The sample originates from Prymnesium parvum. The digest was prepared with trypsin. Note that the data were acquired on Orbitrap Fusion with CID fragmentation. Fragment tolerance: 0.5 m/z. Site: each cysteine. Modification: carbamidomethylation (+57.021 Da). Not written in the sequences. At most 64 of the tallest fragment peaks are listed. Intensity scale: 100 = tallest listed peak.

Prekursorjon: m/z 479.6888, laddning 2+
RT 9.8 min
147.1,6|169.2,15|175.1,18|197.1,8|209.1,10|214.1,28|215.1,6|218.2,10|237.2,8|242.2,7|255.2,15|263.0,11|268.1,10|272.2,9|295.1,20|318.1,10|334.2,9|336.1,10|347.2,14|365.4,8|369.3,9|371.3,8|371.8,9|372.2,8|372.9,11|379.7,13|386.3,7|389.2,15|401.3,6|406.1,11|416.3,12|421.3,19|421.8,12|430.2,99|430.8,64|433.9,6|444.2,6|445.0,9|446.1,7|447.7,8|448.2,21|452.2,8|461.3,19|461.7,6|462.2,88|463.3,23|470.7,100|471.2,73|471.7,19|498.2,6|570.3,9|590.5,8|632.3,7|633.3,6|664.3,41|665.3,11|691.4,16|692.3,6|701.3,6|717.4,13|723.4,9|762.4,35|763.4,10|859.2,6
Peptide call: FM(+15.99)CDQGGK (very high)
Modified residues: oxidation on M2
Share of listed intensity explained: 19%
Bonds covered: 4 of 7
Source protein: Redoxin domain-containing protein (AB1Y20_023304, A0AB34JEZ0)
Position in protein: 105-112
Taxon: Prymnesium parvum
Observed mass: 957.363 Da
Order not shown by the fragments: C3-D4, Q5-G7
Identified fragments:
- 470.7: precursor-H2O++
- 664.3: y6
- 295.1: b2
- 389.2: y4
- 665.3: y6 isotope
- 406.1: y7++
- 570.3: b4
- 147.1: y1